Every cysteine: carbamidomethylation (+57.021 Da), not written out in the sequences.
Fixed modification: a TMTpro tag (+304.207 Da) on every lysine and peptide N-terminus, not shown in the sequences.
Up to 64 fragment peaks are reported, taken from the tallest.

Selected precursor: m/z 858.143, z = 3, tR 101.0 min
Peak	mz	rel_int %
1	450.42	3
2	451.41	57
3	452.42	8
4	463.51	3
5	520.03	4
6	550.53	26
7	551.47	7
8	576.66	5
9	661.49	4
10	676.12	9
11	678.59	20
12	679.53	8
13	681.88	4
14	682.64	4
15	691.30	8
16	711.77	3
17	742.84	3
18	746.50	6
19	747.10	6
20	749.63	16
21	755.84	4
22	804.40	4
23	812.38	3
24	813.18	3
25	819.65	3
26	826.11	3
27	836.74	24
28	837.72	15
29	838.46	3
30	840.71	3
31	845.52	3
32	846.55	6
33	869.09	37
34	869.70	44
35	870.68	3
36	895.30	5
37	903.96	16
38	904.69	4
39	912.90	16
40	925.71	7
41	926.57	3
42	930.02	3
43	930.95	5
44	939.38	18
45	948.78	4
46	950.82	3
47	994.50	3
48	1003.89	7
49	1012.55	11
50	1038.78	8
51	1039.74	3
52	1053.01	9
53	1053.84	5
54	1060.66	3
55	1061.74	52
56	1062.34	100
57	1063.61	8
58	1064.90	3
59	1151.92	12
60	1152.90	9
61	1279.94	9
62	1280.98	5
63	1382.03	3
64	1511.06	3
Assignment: EAYEQLLQTENLSAQVK [0.99]
Modifications: only the fixed ones | Calculated mass: 2571.4041 Da | Intensity explained: 55% | Cleavages seen: 10 of 16 | Protein's organism: Homo sapiens | Measured neutral mass: 2571.407 Da
Fragment assignments:
mz,ion
451.41,y1+
452.42,y1+ M+1
550.53,y2+
551.47,y2+ M+1
678.59,y3+
679.53,y3+ M+1
691.30,b9++
711.77,y10++
749.63,y4+
819.65,y5-NH3+
836.74,y5+
837.72,y5+ M+1
869.09,b12++
912.90,b13++
925.71,b5+
926.57,b5+ M+1
939.38,b14-H2O++
1038.78,b6+
1039.74,b6+ M+1
1053.01,b16-H2O++
1061.74,b16++
1151.92,b7+
1152.90,b7+ M+1
1279.94,b8+
1280.98,b8+ M+1

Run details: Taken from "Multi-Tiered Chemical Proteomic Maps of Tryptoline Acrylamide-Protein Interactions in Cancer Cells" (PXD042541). Sample source (organism): Homo sapiens. Sample conditions: strain: Ramos; material: cells. Proteins were proteolysed with trypsin. These are CID spectra. MS2 resolution: low (0.5 m/z tolerance).